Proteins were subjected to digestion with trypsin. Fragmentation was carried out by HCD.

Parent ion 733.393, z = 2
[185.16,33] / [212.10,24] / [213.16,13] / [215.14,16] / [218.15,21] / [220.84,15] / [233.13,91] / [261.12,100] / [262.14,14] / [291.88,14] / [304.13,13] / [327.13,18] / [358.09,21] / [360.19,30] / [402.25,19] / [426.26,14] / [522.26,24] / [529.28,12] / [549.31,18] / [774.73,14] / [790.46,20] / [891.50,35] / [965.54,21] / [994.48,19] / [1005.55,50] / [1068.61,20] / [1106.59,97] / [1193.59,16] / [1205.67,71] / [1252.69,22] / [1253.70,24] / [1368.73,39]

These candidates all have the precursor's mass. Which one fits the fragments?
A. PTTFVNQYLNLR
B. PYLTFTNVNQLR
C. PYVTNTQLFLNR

C; PYVTNTQLFLNR. Totals of matched b and y ions: 2 for A, 3 for B and 10 for C.

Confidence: very high, 99%
Fragment annotation: 402.25 y3; 549.31 y4; 790.46 y6; 891.50 y7; 1005.55 y8; 1106.59 y9; 1205.67 y10; 1368.73 y11; 261.12 b2; 360.19 b3; 233.13 a2